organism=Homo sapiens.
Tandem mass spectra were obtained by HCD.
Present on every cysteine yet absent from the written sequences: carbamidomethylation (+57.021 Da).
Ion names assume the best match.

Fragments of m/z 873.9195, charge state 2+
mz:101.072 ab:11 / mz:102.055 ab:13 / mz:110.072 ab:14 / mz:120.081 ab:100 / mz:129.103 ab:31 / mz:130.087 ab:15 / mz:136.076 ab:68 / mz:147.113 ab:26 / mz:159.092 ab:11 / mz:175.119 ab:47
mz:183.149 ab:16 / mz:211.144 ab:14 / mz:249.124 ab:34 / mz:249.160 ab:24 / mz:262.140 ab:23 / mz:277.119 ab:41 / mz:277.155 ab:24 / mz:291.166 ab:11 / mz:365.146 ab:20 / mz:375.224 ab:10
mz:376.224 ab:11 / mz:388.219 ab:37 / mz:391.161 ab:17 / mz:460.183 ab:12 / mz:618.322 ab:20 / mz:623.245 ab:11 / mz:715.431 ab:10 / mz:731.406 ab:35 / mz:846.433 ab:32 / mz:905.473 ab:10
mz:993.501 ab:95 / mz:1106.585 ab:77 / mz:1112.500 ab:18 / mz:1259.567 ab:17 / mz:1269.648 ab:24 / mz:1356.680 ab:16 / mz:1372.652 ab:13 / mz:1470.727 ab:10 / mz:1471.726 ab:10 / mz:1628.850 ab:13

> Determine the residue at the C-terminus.
Residue: arginine (R).

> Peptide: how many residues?
A total of 14 residues.

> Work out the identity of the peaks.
{"y1": 175.119, "y5": 618.322, "y6": 731.406, "y7": 846.433, "y8": 993.501, "y9": 1106.585, "y10": 1269.648, "y11": 1356.680, "y12": 1470.727, "b2": 277.119, "b3": 391.161, "b4-H2O": 460.183, "b5-H2O": 623.245, "b9-NH3": 1112.500, "a2": 249.124, "int(YI-CO)": 249.160, "int(YI)": 277.155, "int(NSY)": 365.146, "Imm-E": 102.055, "Imm-F": 120.081, "Imm-Y": 136.076, "y12 isotope": 1471.726}

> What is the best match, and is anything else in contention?
- FENSYIFDINTIDR	99%

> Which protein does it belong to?
GRB2-associated-binding protein 1 (GAB1, Q13480), residues 79 to 92.